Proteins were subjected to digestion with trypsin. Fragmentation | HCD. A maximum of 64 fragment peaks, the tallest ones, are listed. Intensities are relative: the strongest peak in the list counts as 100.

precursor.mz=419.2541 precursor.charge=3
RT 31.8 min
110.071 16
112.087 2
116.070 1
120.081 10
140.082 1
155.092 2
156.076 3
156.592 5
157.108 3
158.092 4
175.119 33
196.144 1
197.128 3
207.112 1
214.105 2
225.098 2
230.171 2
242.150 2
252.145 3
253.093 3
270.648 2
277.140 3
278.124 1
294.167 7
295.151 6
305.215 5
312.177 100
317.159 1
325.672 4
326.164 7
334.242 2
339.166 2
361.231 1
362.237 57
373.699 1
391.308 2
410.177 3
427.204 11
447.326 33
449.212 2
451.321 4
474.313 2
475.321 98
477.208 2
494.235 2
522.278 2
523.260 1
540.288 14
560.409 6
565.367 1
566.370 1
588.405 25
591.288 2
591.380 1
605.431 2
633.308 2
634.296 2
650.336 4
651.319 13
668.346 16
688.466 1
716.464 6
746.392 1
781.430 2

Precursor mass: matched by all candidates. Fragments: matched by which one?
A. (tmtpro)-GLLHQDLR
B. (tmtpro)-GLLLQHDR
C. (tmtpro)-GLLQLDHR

Option C, (tmtpro)-GLLQLDHR. The counts of b and y ions that match are 6 for A, 8 for B and 13 for C.

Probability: 0.99
Labelled peaks: 312.177 is y2 | 475.321 is b2 | 362.237 is b1 | 447.326 is a2 | 175.119 is y1 | 588.405 is b3 | 668.346 is y5 | 110.071 is imm(H) | 540.288 is y4 | 651.319 is y5-NH3 | 427.204 is y3 | 294.167 is y2-H2O | 326.164 is y5-NH3++ | 716.464 is b4 | 295.151 is y2-NH3 | 560.409 is a3 | 156.592 is y2++ | 305.215 is cleaved tag | 158.092 is y1-NH3 | 650.336 is y5-H2O | 325.672 is y5-H2O++ | 157.108 is y1-H2O | 253.093 is DH internal | 410.177 is y3-NH3 | 781.430 is y6 | 334.242 is a1 | 112.087 is imm(R-NH3) | 225.098 is DH-CO internal | 242.150 is LQ internal | 214.105 is y3++ | 494.235 is QLDH internal | 270.648 is y4++ | 522.278 is y4-H2O | 523.260 is y4-NH3 | 688.466 is a4